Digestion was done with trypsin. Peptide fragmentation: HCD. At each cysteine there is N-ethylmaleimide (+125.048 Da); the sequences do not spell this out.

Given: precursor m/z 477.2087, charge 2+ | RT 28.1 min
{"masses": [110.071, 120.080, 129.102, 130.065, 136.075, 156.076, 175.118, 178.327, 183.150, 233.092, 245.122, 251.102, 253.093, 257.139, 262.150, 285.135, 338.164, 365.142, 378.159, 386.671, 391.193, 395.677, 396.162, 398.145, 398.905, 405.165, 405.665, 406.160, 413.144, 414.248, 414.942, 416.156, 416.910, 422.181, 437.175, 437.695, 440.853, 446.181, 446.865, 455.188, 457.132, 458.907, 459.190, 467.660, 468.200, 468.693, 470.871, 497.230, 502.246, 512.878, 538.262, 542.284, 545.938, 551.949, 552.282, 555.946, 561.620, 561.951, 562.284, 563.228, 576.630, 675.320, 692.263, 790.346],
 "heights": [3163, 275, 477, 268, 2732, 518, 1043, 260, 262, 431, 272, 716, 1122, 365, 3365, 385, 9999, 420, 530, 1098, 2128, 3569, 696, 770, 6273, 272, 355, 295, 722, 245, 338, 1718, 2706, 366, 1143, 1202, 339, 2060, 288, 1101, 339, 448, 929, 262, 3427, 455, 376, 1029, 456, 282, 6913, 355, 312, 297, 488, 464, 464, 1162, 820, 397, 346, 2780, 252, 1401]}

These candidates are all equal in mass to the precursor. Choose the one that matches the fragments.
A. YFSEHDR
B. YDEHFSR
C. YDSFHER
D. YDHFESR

D = YDHFESR. Matches among the b and y ions: 3 for A, 7 for B, 5 for C and 11 for D.

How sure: high
Identified fragments: 338.164 = y5++ | 538.262 = y4 | 395.677 = y6++ | 468.200 = prec-H2O++ | 262.150 = y2 | 110.071 = imm(H) | 675.320 = y5 | 136.075 = imm(Y) | 391.193 = y3 | 416.156 = b3 | 790.346 = y6 | 253.093 = int DH | 386.671 = y6-H2O++ | 175.118 = y1 | 398.145 = b3-H2O | 251.102 = a2 | 468.693 = prec-NH3++ | 563.228 = b4 | 285.135 = int HF | 257.139 = int HF-CO | 120.080 = imm(F) | 245.122 = y2-NH3 | 692.263 = b5